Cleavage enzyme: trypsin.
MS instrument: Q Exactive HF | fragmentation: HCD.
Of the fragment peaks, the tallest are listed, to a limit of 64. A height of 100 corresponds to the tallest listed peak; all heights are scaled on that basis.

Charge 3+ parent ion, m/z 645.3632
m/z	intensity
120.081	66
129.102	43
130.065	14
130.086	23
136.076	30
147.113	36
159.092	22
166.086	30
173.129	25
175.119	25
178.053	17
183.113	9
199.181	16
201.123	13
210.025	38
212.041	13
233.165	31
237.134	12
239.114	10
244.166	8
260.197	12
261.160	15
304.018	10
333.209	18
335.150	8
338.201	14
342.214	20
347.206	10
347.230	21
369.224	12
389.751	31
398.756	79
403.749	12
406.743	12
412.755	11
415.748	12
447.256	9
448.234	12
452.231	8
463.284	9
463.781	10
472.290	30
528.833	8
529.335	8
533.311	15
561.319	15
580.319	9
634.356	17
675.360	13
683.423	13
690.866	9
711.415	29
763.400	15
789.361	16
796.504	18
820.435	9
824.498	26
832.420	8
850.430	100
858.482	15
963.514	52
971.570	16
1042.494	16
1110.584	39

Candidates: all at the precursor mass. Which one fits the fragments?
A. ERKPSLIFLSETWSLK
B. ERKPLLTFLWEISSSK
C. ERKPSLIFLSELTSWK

Choice A, ERKPSLIFLSETWSLK. Counting the matched b and y ions gives 13 for A, 1 for B and 10 for C.

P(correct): 99%
Interpreted peaks: F immonium (120.081), y1-H2O (129.102), y1-NH3 (130.086), y1 (147.113), W immonium (159.092), int. SL-CO (173.129), int. SL-H2O (183.113), int. SL (201.123), int. IF-CO (233.165), y2 (260.197), int. IF (261.160), b6-H2O++ (347.206), y3 (347.230), b7-H2O++ (403.749), b7++ (412.755), y4 (533.311), b5-H2O (580.319), y5 (634.356), a6 (683.423), b6 (711.415), y6 (763.400), a7 (796.504), b7 (824.498), y7-H2O (832.420), y7 (850.430), y8 (963.514), b8 (971.570), y9 (1110.584)